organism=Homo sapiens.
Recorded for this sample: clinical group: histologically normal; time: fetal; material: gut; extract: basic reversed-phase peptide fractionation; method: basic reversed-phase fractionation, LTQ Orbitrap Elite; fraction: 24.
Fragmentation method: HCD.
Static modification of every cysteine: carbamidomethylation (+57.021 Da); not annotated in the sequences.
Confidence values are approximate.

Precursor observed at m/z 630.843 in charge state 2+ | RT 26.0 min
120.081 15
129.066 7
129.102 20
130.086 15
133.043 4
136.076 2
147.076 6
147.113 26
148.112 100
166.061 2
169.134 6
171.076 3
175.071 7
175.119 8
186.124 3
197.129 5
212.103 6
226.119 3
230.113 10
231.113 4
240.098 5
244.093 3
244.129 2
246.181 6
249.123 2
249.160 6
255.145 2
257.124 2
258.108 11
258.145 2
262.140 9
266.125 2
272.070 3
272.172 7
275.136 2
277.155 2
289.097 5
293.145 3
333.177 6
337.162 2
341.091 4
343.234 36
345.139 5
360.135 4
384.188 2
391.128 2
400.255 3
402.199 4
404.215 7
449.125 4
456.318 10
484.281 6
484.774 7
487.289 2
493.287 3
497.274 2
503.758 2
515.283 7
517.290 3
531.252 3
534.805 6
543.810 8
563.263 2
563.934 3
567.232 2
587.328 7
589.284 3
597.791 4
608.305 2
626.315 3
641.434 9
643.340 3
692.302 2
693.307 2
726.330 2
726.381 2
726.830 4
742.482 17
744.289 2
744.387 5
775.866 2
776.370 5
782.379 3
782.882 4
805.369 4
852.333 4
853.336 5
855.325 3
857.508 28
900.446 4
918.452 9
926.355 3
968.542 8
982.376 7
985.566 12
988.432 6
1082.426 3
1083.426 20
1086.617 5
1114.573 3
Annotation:
  129.10 y1-H2O+
  130.09 y1-NH3+
  147.08 a2+
  147.11 y1+
  175.07 b2+
  246.18 y2+
  258.11 b3-H2O+
  343.23 y3+
  345.14 internal TQD
  400.26 internal TGKL
  402.20 internal DTGK
  456.32 y4+
  484.28 y9-H2O++
  484.77 y9-NH3++
  493.29 y9++
  534.81 y10-H2O++
  543.81 y10++
  587.33 y11++
  641.43 y6+
  742.48 y7+
  805.37 b8+
  857.51 y8+
  900.45 b9-H2O+
  918.45 b9+
  968.54 y9-NH3+
  985.57 y9+
  1086.62 y10+
  1114.57 b11+
Peptide: SSTQDTGKLPVK
Est. probability: 99%
Theoretical neutral mass: 1259.6721 Da
Share of listed intensity explained: 42%
Backbone bonds with an ion: 10 of 11
Protein match: Tyrosine-protein kinase CSK (CSK, P41240)
Measured neutral mass: 1259.671 Da